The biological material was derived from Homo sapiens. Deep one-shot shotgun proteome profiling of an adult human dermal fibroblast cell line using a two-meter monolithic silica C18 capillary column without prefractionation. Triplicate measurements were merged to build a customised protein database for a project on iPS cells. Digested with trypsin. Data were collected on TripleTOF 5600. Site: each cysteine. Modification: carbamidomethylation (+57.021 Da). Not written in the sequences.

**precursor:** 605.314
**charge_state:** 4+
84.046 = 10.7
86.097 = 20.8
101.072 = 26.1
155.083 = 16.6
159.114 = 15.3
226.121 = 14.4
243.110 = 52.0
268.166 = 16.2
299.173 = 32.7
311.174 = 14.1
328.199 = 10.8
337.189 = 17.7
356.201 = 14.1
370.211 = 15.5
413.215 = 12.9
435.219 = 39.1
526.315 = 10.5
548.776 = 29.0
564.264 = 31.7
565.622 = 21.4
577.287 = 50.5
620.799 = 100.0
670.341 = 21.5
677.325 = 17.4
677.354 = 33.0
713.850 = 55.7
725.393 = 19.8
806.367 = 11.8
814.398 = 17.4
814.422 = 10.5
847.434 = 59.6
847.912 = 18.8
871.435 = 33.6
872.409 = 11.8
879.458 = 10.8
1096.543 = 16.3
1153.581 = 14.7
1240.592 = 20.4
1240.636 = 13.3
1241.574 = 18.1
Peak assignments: 435.219: y5; 564.264: y6; 677.354: y7; 814.398: y8; 871.435: y9; 1096.543: y11; 548.776: y11^2+; 1153.581: y12; 577.287: y12^2+; 1240.592: y13; 620.799: y13^2+; 670.341: y14^2+; 713.850: y15^2+; 847.434: y18^2+; 243.110: b3; 413.215: b5; 725.393: b8; 879.458: b10; 155.083: int PG; 226.121: int PQ; 268.166: int PGL; 299.173: int GQI; 370.211: int GLQA; 84.046: Imm-E-H2O; 86.097: Imm-L/I; 101.072: Imm-Q
Plausible peptides: {"GGQIGLQAPGLSVSGPQGHLESGSGK": 0.99}
Modifications: none | Share of listed intensity explained: 79% | Protein: Neuroblast differentiation-associated protein AHNAK (AHNAK, Q09666) | Residues: 5630-5655 | Taxon: Homo sapiens | Observed mass: 2417.227 Da